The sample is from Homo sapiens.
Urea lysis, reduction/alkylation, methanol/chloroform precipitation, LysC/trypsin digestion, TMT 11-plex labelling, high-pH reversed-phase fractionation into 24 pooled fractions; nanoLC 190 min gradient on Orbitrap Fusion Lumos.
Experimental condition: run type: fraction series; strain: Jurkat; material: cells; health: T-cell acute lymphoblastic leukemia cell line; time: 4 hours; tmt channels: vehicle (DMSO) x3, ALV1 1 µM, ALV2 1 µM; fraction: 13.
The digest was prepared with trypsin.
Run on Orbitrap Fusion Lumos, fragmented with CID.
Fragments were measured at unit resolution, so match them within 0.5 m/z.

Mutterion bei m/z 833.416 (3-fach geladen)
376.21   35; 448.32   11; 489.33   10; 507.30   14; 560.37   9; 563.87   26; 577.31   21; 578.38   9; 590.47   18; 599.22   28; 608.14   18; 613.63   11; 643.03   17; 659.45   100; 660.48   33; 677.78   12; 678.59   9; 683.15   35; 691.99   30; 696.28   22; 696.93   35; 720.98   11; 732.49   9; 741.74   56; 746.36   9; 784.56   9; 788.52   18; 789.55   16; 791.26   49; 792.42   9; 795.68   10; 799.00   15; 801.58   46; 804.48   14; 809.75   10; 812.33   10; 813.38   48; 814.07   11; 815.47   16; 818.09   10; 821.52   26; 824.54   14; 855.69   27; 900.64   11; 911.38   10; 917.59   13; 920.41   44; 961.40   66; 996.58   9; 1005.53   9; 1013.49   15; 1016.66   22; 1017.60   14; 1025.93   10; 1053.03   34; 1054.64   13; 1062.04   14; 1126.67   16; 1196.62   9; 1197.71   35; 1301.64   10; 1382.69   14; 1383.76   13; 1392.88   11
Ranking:
#1 [TMT6plex]-WDPTGNLLASC[Carbamidomethyl]SDDM[Oxidation]TLK[TMT6plex] (0.99)
PTMs: a TMT 6/10/11-plex tag on the N-terminus, carbamidomethylation on C11, oxidation on M15 and a TMT 6/10/11-plex tag on K18; Matched intensity: 18%; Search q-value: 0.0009; Species: Homo sapiens; Precursor neutral mass: 2497.226 Da; Residues the ladder does not order: W1-N6, S10-C11, S12-M15
Assigned peaks:
376.21 y1
489.33 y2
590.47 y3
900.64 b6
996.58 b7-NH3 or b16-H2O^2
1005.53 b16^2
1013.49 b7
1053.03 b17-H2O^2
1054.64 y7
1062.04 b17^2
1126.67 b8
1196.62 y8-H2O
1197.71 b9
1301.64 y9